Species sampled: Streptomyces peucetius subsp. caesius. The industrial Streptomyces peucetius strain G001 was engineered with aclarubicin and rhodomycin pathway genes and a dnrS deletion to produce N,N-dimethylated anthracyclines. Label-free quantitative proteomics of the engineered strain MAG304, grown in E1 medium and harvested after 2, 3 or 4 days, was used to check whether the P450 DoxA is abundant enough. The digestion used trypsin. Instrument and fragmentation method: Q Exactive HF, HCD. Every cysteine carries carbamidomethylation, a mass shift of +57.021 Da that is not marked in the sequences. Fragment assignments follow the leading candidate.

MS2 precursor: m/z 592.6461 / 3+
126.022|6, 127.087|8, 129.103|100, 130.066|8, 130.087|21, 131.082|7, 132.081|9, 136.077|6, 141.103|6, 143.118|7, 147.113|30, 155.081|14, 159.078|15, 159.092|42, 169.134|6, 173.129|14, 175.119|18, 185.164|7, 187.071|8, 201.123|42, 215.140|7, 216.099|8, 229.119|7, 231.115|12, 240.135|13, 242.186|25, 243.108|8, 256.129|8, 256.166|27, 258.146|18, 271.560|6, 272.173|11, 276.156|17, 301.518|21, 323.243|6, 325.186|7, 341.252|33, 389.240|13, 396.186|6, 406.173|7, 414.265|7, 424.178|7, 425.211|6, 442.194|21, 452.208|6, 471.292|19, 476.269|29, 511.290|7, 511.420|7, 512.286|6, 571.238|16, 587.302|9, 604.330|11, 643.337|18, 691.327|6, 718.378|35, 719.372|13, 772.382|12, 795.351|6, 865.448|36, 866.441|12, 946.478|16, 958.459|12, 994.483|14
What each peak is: y1 147.113; y2 276.156; y3 389.240; y4 476.269; y5 604.330; y6 718.378; y7 865.448; y8 994.483; b2 242.186; b3 341.252; y1-H2O 129.103; y1-NH3 130.087; y2-H2O 258.146; y2-NH3(2+) 130.066; y5-NH3 587.302; b3-H2O 323.243; int. GTG 216.099; int. PGT 256.129; int. PGTGE 442.194; int. PGTGEE 571.238
What it could be:
- IKVPGTGEEFNQSLEK | almost certain, 99%
Monoisotopic mass: 1774.9101 Da
Intensity explained: 48%
Cleavages seen: 10 of 15
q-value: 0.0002
Stretches of unproven order: I1-K2, P4-E8